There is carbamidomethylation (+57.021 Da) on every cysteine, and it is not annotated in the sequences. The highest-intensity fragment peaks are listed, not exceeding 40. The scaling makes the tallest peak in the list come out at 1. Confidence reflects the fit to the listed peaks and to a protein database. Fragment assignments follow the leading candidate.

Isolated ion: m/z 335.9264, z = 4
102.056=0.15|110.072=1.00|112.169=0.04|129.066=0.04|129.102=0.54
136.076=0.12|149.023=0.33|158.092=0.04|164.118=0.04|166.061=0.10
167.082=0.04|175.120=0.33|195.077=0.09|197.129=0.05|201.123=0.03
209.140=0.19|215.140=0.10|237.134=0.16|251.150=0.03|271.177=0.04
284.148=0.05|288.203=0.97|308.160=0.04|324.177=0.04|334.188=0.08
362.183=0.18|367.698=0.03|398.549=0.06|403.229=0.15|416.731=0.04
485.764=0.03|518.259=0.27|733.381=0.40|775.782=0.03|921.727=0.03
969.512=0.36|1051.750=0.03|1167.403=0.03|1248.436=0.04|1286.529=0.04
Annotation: y1 +R (175.120), y2 +I (288.203), y3 +D (403.229), y4 +D (518.259), y6 +SK (733.381), y7++ +V (416.731), y8 +H (969.512), y1-NH3 (158.092), y2-NH3 (271.177), a1 (102.056), internal-HV-CO (209.140), internal-HV (237.134), internal-IH (251.150), imm H (110.072)
Rank 1: EEIHVSKDDIR
Chance of being right: 99%
Molecular formula: C56H93N17O21
Intensity explained: 64%
From protein: Electron transfer flavoprotein subunit alpha (TPE_1253, S5ZZM0)
Position in protein: 186-196
Observed mass: 1339.676 Da
Residues the ladder does not order: E1-I3, S6-K7

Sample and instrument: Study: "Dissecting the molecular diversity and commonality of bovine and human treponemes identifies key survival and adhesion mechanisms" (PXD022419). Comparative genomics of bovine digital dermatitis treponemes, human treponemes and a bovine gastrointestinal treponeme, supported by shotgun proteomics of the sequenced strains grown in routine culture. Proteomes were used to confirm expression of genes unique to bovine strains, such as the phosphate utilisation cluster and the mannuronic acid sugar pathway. Recorded for this sample: organism: Treponema pedis; material: cell pellet. The digest was prepared with trypsin. MS used: Q Exactive.